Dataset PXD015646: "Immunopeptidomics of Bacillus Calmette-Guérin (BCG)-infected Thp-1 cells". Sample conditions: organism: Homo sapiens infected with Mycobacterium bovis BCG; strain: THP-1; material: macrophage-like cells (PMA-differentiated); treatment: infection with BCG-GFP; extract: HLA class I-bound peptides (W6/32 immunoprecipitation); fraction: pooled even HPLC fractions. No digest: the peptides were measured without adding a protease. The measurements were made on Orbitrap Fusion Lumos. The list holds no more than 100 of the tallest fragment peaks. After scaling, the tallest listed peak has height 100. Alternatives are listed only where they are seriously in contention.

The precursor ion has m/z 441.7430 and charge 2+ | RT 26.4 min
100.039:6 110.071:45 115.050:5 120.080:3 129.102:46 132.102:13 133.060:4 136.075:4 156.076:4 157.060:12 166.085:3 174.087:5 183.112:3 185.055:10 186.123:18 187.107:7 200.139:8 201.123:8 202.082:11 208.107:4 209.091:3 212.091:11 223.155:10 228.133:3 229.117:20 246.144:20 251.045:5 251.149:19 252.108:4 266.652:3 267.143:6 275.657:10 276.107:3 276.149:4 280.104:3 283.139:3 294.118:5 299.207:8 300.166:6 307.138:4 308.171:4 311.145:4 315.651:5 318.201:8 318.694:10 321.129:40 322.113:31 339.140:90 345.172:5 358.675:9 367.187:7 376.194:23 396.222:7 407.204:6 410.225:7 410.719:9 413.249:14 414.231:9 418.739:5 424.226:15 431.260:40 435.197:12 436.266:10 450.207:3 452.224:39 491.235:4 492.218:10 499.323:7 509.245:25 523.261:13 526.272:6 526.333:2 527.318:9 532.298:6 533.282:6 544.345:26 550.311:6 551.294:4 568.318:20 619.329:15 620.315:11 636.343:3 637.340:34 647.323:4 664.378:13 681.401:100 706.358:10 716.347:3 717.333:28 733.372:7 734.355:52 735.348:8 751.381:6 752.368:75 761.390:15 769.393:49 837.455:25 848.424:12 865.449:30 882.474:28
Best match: SNHLGKNL 0.99
Monoisotopic mass: 881.4719 Da
Precursor mass error: -0.5 ppm
Intensity explained: 60%
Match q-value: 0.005
Protein: Eukaryotic translation initiation factor 3 subunit H (EIF3H, O15372)
Residues: 236-243
Precursor neutral mass: 881.471 Da
Order not shown by the fragments: S1-N2
Fragment ions: H immonium (110.071); y1 (132.102); a2 (174.087); b2-NH3 (185.055); internal-GK (186.123); b2 (202.082); internal-HL-CO (223.155); y2-H2O (228.133); y2-NH3 (229.117); y2 (246.144); internal-HL (251.149); internal-NH (252.108); internal-LGK (299.207); internal-GKN (300.166); internal-HLG (308.171); a3 (311.145); b3-H2O (321.129); b3-NH3 (322.113); b3 (339.140); b7-H2O^2 (367.187); b7^2 (376.194); y4-H2O (413.249); y4-NH3 (414.231); a4 (424.226); y4 (431.260); b4-NH3 (435.197); internal-HLGK (436.266); b4 (452.224); b5-H2O (491.235); b5-NH3 (492.218); b5 (509.245); y5-NH3 (527.318); y5 (544.345); b6-H2O (619.329); b6-NH3 (620.315); b6 (637.340); y6-NH3 (664.378); y6 (681.401); b7-H2O (733.372); b7-NH3 (734.355); b7 (751.381); prec (882.474)